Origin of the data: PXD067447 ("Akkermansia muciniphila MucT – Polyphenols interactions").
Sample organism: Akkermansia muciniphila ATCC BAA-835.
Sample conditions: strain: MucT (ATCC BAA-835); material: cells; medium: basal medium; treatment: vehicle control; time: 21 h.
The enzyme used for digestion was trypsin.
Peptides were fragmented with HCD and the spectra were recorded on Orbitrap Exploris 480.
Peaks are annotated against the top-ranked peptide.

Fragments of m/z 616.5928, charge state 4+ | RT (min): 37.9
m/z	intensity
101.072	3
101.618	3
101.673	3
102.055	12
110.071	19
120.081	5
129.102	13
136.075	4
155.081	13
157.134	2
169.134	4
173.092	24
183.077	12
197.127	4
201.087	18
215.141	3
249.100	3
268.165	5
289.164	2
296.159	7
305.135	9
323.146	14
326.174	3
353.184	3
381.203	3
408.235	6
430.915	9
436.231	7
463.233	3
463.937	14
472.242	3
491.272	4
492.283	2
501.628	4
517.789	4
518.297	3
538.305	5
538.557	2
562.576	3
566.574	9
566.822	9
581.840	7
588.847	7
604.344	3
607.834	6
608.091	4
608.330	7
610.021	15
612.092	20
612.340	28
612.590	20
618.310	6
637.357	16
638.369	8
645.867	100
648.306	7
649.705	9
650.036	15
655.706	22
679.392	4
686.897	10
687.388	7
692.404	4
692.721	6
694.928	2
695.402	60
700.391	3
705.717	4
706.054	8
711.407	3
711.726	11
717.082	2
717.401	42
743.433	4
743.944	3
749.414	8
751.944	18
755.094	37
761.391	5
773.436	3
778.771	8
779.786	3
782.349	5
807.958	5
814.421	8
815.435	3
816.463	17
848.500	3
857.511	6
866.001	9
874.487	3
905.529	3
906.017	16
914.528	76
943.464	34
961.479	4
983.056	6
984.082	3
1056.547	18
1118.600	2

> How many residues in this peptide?
Peptide length = 22 residues.

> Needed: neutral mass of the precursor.
Taking the proton mass 1.00728 off the m/z and then multiplying by 4 gives 2462.342 Da.

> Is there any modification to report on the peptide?
None.

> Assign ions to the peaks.
y2	289.16
y8^2+	517.79
y9^2+	581.84
y11^2+	645.87
y11^3+	430.92
y12^2+	695.40
y12^3+	463.94
y13^2+	751.94
y13^3+	501.63
y14^2+	816.46
y15^2+	866.00
y16^2+	914.53
y16^3+	610.02
y17^2+	983.06
y17^3+	655.71
y19^3+	717.40
y19^4+	538.31
y20^3+	755.09
y20^4+	566.57
y21^3+	778.77
b2	201.09
b9	961.48
y11-NH3^2+	637.36
y12-NH3^2+	686.90
y13-NH3^2+	743.43
y14-NH3^2+	807.96
y16-H2O^2+	905.53
y16-NH3^2+	906.02
b2-H2O	183.08
b3-H2O	296.16
b4-H2O	353.18
b8-H2O	814.42
b9-H2O	943.46
b10-H2O	1056.55
a1	102.06
a2	173.09
precursor-H2O^4+	612.09
precursor-NH3^4+	612.34
int PV-CO	169.13
int PV	197.13
int GQH	323.15
int PVE	326.17
int LGQH	436.23
int HPVE	463.23
imm. Q	101.07
imm. H	110.07
imm. F	120.08
y19^4+ isotope	538.56
y20^4+ isotope	566.82
precursor-NH3^4+ isotope	612.59

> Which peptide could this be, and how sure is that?
EALGQHPVEIVGAKIRSLFERN
ID confidence: firm